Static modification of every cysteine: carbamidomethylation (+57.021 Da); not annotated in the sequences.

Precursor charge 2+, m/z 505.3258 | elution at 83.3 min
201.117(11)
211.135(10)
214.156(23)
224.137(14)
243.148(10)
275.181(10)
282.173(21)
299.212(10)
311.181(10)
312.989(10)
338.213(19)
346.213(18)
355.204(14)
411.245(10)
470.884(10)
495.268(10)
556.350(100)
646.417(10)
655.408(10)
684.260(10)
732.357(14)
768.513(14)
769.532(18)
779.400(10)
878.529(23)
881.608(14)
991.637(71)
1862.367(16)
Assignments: 346.213 -> y3; 556.350 -> y5; 655.408 -> y6; 768.513 -> y7; 224.137 -> b2-H2O; 338.213 -> b3-NH3; 646.417 -> b6-H2O; 214.156 -> a2
Ranked matches:
  QILVPLAQK: 0.99
PTMs: none
Formula: C47H84N12O12
Error: +3.8 ppm
Order taken from the database: Q1-I2, P5-L6, A7-K9

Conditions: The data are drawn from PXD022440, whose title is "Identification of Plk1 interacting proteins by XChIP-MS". Species sampled: Xenopus laevis. Conditions of this sample: material: chromatin immunoprecipitate from sperm nuclei replicated in egg extract; extract: formaldehyde cross-linked chromatin immunoprecipitation, in-gel tryptic digest. Protease used: trypsin. Spectra were acquired on TripleTOF 4600.